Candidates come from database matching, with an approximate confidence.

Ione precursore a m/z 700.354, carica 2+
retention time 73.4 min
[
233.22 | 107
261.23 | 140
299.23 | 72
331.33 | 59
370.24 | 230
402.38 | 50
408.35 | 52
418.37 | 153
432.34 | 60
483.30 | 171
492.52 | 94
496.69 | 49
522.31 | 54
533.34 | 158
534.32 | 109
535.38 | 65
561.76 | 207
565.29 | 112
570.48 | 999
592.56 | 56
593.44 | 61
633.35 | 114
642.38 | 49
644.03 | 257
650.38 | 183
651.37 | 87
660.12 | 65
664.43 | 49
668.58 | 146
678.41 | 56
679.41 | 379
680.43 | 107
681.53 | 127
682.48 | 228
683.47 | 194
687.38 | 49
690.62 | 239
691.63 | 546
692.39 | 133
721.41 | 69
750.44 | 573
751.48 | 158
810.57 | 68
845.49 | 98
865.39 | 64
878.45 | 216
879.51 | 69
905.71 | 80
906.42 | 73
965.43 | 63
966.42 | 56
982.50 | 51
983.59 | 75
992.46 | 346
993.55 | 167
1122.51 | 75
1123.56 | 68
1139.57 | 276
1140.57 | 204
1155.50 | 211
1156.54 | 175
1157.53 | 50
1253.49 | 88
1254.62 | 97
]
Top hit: IFFNQANM(+15.99)SALK
Match confidence: confident, 99%
PTMs: oxidation on M8 | Elemental formula: C63H98N16O18S | Monoisotopic mass: 1398.6966 Da | Intensity explained: 58% | Bonds covered: 10 of 11 | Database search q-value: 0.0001 | Observed mass: 1398.693 Da
Peak annotations: y3+ = 331.33, y4+ = 418.37, y5+ = 565.29, y6+ = 679.41, y7+ = 750.44, y8+ = 878.45, y9+ = 992.46, y10+ = 1139.57, y10++ = 570.48, y11++ = 644.03, b2+ = 261.23, b3+ = 408.35, b4+ = 522.31, b5+ = 650.38, b6+ = 721.41, b8+ = 982.50, b10+ = 1140.57, b5-NH3+ = 633.35, b8-NH3+ = 965.43, a2+ = 233.22, prec-H2O++ = 691.63, b5+ isotope = 651.37, y6+ isotope = 680.43, y7+ isotope = 751.48, y8+ isotope = 879.51, y9+ isotope = 993.55

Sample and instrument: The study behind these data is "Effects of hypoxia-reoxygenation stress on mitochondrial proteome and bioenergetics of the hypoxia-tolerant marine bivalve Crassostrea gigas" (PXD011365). Species sampled: Magallana gigas. Gill mitochondria isolated; total proteins separated by 1D PAGE and in-gel trypsin digested (LTQ Orbitrap Classic), or phosphoproteins enriched with Pro-Q Diamond, short 1D PAGE cleanup, in-gel digestion, StageTips; C18 nanoLC, data-dependent CID MS/MS on LTQ Orbitrap Velos. Recorded for this sample: material: gill mitochondria; extract: phosphoprotein-enriched mitochondrial proteins. Protease for the digest: trypsin. The spectra were recorded with CID fragmentation. Fragment m/z values are accurate only to about 0.5.